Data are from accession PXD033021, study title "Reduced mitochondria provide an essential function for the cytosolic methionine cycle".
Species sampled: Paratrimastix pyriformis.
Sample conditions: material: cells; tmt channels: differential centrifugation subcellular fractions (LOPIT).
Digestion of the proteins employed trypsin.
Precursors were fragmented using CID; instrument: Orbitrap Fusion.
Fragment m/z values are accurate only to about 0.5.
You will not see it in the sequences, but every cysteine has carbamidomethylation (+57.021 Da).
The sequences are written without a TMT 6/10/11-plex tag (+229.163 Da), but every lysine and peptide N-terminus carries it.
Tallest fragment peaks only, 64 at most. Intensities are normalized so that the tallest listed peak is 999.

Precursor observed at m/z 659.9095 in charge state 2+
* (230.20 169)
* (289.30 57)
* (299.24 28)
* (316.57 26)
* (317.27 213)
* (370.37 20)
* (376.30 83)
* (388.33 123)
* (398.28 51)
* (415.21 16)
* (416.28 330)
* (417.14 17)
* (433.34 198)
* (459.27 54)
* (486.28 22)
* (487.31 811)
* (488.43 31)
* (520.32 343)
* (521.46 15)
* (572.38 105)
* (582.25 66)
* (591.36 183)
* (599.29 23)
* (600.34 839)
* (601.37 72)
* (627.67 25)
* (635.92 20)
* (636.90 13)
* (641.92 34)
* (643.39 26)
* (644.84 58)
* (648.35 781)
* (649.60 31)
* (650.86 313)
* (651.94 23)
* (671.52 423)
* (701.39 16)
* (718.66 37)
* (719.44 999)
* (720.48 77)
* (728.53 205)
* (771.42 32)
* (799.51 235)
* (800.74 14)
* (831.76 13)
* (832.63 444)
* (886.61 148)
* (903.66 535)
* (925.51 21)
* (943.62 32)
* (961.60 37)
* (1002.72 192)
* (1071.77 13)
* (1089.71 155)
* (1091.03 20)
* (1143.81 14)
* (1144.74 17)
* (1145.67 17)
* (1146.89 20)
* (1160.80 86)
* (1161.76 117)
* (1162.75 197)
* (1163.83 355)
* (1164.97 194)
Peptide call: SVAIAGASGK
Confidence: very strong
Mods: only the fixed ones | Elemental formula: C52[13C]8H105N13[15N]2O17 | Monoisotopic mass: 1317.8022 Da | Explained intensity: 81% | Bond coverage: 9 of 9 | Protein: Acyl-CoA synthetase (PAPYR_4350, A0ABQ8UNM6) | Protein positions: 289-298 | Observed mass: 1317.804 Da | Order not fixed by the main ion series: none
Matched peaks: y1 (376.30); y2 (433.34); y3 (520.32); y4 (591.36); y5 (648.35); y6 (719.44); y7 (832.63); y8 (903.66); y9 (1002.72); b1 (317.27); b2 (416.28); b3 (487.31); b4 (600.34); b5 (671.52); b6 (728.53); b7 (799.51); b8 (886.61); b9 (943.62); b2-H2O (398.28); b9-H2O (925.51); a1 (289.30); a2 (388.33); a3 (459.27); a4 (572.38); a5 (643.39); a7 (771.42); parent-H2O++ (650.86); b2 isotope (417.14); b3 isotope (488.43); y3 isotope (521.46); b4 isotope (601.37); y6 isotope (720.48)